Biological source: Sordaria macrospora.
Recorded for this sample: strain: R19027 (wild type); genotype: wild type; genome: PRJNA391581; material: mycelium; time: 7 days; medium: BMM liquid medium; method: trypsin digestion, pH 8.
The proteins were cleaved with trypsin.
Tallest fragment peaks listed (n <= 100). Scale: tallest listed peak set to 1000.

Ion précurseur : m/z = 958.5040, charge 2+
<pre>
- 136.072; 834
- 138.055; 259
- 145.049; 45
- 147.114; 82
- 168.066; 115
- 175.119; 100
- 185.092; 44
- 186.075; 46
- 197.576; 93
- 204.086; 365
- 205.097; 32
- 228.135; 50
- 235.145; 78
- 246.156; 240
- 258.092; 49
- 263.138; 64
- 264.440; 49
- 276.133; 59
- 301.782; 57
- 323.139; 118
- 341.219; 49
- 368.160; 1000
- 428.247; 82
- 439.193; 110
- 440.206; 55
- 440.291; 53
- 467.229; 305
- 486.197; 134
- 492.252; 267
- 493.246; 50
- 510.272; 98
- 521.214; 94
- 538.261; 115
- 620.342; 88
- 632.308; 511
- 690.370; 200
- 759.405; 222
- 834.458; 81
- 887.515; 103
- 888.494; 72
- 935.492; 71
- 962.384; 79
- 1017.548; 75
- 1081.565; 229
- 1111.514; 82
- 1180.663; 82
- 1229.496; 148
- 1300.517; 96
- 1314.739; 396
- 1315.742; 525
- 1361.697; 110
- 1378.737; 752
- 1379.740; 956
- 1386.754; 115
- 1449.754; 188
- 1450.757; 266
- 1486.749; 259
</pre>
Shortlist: {"GFYVAPTVFTNVKPTM(ox)K": "99%"}
Modifications: oxidation on M16
Formula: C90H138N20O24S
Precursor mass error: +1.1 ppm
Explained intensity: 50%
Backbone bonds with an ion: 8 of 16
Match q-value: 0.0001
Taxon: Sordaria macrospora
Stretches of unproven order: G1-F2, P6-V8, F9-V12, P14-M16
Fragment ions:
mz,ion
147.114,y1
205.097,b2
368.160,b3
428.247,y4-CH4SO
467.229,b4
492.252,y4
510.272,a5
538.261,b5
620.342,y5
1081.565,y9
1314.739,y12-CH4SO
1315.742,y12-CH4SO 13C
1361.697,y12-NH3
1378.737,y12
1379.740,y12 13C
1449.754,y13
1450.757,y13 13C